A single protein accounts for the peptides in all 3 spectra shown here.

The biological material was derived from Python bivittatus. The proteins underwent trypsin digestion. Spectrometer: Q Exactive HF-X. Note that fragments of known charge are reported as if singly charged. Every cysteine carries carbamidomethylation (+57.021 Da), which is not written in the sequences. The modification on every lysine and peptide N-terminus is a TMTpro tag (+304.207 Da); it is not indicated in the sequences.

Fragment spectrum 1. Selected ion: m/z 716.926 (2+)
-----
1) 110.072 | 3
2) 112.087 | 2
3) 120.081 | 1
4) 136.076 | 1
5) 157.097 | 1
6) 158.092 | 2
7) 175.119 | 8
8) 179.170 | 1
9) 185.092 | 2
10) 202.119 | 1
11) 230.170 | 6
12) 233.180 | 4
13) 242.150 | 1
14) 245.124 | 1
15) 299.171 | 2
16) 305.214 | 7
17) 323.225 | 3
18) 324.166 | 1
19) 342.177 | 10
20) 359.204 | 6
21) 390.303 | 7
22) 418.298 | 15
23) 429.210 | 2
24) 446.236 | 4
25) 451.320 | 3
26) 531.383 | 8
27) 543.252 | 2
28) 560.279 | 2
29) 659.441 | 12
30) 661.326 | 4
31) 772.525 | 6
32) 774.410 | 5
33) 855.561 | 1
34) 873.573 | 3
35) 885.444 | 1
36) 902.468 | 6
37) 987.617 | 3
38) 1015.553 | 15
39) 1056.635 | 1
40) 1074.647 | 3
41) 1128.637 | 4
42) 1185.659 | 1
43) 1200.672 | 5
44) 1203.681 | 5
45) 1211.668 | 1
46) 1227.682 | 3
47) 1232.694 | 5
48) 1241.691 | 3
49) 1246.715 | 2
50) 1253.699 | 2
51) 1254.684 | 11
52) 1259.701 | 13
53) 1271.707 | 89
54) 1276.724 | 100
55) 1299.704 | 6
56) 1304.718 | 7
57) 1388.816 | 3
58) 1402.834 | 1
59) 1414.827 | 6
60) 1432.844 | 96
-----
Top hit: LLQLTNSPSR, probability 99%
Fragment annotation: 112.087 R-NH3 immonium | 158.092 y_1-NH3 | 175.119 y_1 | 245.124 y_2-NH3 | 305.214 intact tag | 342.177 y_3-NH3 | 359.204 y_3 | 390.303 a_1 | 418.298 b_1 | 429.210 y_4-NH3 | 446.236 y_4 | 531.383 b_2 | 543.252 y_5-NH3 | 560.279 y_5 | 659.441 b_3 | 661.326 y_6 | 772.525 b_4 | 774.410 y_7 | 855.561 b_5-H2O | 873.573 b_5 | 885.444 y_8-NH3 | 902.468 y_8 | 987.617 b_6 | 1015.553 y_9 | 1056.635 b_7-H2O | 1074.647 b_7 | 1432.844 precursor

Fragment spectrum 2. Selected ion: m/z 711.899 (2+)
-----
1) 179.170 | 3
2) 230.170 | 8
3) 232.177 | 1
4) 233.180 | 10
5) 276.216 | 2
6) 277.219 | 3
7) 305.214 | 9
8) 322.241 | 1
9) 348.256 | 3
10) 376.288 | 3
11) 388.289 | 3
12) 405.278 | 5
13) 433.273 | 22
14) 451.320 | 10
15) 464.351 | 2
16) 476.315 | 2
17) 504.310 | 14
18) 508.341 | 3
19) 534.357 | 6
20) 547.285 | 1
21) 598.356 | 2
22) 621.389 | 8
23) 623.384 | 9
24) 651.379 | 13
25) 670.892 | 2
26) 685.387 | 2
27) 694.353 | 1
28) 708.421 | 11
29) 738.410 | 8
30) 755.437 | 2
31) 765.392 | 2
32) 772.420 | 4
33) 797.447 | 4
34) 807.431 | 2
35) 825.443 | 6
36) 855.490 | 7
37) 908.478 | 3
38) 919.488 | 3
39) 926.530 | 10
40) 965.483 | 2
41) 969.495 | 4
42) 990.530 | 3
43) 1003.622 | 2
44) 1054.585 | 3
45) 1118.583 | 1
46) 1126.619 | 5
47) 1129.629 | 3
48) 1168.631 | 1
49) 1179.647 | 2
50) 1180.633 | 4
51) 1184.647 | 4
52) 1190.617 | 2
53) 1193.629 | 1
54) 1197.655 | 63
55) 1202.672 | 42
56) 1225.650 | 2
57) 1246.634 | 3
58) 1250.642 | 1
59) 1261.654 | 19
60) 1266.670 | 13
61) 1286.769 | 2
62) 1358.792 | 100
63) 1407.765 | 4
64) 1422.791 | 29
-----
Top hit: QAFSSM[Oxidation]K, probability 99%
Fragment annotation: 305.214 intact tag | 405.278 a_1 | 433.273 b_1 | 451.320 y_1 | 476.315 a_2 | 504.310 b_2 | 534.357 y_2-CH4SO | 598.356 y_2 | 621.389 y_3-CH4SO | 623.384 a_3 | 651.379 b_3 | 685.387 y_3 | 708.421 y_4-CH4SO | 738.410 b_4 | 772.420 y_4 | 797.447 a_5 | 807.431 b_5-H2O | 825.443 b_5 | 855.490 y_5-CH4SO | 908.478 b_6-CH4SO | 919.488 y_5 | 926.530 y_6-CH4SO | 990.530 y_6 | 1422.791 precursor

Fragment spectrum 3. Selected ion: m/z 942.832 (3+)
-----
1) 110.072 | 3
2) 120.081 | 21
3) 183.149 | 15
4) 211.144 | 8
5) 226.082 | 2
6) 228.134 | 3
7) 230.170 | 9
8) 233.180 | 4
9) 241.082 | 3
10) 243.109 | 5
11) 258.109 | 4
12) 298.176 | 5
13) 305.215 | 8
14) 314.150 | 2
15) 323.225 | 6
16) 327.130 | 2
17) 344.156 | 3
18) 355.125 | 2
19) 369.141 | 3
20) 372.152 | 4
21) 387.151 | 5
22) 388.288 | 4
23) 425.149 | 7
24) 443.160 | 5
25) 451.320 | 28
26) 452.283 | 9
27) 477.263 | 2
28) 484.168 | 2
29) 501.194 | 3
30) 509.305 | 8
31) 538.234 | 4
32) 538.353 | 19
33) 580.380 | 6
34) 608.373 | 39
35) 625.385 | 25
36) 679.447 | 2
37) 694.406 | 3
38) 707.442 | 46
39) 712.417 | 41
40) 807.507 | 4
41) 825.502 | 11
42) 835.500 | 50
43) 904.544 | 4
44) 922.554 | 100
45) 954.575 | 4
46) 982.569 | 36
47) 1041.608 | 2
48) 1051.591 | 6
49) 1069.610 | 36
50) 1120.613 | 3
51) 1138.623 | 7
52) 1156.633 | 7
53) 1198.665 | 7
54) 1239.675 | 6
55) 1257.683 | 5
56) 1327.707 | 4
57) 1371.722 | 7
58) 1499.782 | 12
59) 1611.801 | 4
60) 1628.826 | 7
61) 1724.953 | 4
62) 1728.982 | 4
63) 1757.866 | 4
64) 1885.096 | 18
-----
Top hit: FGVVQFSSTNQEEFPLSSSK, probability 99%
Fragment annotation: 120.081 F immonium | 183.149 internal-PL-CO | 211.144 internal-PL | 228.134 internal-VQ | 243.109 internal-NQ | 258.109 internal-QE | 298.176 internal-PLS | 305.215 intact tag | 344.156 internal-TNQ | 369.141 internal-QEE-H2O | 372.152 internal-NQE | 387.151 internal-QEE | 451.320 y_1 | 452.283 b_1 | 501.194 internal-NQEE | 509.305 b_2 | 538.353 y_2 | 580.380 a_3 | 608.373 b_3 | 625.385 y_3 | 679.447 a_4 | 694.406 y_4-H2O | 707.442 b_4 | 712.417 y_4 | 807.507 a_5 | 825.502 y_5 | 835.500 b_5 | 904.544 y_6-H2O | 922.554 y_6 | 954.575 a_6 | 982.569 b_6 | 1041.608 a_7 | 1051.591 b_7-H2O | 1069.610 b_7 | 1138.623 b_8-H2O | 1156.633 b_8 | 1198.665 y_8 | 1239.675 b_9-H2O | 1257.683 b_9 | 1327.707 y_9 | 1371.722 b_10 | 1499.782 b_11 | 1611.801 b_12-NH3 | 1628.826 b_12 | 1757.866 b_13

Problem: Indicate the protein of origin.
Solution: Collagen alpha-6(VI) chain (LOC103065903, A0A9F5IJ11).